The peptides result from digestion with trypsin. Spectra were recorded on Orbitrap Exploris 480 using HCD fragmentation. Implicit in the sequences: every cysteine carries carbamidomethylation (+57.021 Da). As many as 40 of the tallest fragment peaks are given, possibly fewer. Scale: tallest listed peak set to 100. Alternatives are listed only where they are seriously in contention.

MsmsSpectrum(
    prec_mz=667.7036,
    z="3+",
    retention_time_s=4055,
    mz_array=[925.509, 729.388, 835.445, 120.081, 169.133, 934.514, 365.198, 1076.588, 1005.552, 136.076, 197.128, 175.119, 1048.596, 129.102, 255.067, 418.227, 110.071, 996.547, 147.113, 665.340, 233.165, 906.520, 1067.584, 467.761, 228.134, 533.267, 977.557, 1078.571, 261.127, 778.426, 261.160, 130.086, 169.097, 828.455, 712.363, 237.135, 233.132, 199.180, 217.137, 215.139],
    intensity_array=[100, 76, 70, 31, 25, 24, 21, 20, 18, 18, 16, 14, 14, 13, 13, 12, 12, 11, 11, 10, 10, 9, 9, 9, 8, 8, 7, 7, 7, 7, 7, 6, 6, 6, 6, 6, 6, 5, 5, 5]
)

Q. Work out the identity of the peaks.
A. 925.509 [y8] | 729.388 [y6] | 835.445 [b7] | 120.081 [immonium F] | 169.133 [int. PV-CO] | 934.514 [b8] | 365.198 [y6++] | 1076.588 [b10] | 1005.552 [b9] | 197.128 [int. PV] | 175.119 [y1] | 1048.596 [a10] | 418.227 [b7++] | 996.547 [y9] | 665.340 [b5] | 233.165 [int. FI-CO] | 906.520 [a8] | 1067.584 [y10] | 467.761 [b8++] | 228.134 [int. VQ] | 533.267 [y4] | 977.557 [a9] | 778.426 [b6] | 261.160 [int. FI] | 169.097 [int. AP] | 828.455 [y7] | 712.363 [y6-NH3]

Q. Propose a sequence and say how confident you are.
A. DRFVFIGVAAPVPVQTER
Posterior probability: 99%

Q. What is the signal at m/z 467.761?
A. m/z 467.761 corresponds to b8++, i.e. the first 8 residues (DRFVFIGV), charge 2+.

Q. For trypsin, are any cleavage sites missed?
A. Missed sites: 1, after R2.

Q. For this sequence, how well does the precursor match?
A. +2.3 ppm, based on a calculated m/z of 667.7021.